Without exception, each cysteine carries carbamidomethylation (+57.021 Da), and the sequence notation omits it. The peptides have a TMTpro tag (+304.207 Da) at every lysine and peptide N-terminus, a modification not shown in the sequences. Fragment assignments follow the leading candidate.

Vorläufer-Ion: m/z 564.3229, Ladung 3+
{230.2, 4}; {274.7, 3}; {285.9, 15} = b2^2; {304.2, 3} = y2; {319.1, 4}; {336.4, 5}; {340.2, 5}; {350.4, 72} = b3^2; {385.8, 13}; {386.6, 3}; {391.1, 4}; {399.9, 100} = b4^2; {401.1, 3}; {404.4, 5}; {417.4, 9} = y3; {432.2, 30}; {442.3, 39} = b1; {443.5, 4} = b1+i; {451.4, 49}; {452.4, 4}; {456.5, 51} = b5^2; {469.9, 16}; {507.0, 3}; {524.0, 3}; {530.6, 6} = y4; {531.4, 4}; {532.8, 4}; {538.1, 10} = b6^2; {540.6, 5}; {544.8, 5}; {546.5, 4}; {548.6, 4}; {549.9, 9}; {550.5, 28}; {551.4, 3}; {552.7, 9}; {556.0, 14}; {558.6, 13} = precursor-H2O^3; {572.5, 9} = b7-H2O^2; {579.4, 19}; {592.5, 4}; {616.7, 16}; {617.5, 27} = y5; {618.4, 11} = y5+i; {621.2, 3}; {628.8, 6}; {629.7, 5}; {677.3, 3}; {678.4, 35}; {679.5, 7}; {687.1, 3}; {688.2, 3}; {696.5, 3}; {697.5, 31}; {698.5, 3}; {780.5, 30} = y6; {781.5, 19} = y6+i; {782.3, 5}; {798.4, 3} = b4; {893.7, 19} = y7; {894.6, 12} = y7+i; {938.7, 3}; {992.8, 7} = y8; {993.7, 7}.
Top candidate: HQEVLYSLLER
Estimated probability: 99%
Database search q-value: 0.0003
Protein: MAU2 chromatid cohesion factor homolog (MAU2, Q9Y6X3)
Measured neutral mass: 1689.947 Da
Residues whose order the peaks leave open: E10-R11

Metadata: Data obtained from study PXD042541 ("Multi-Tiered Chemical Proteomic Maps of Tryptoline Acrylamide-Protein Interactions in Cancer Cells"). Species of origin: Homo sapiens. Experimental condition: strain: Ramos; material: cells. The proteins were cleaved with trypsin. The fragmentation method was CID. Expect fragment mass errors of up to 0.5 m/z.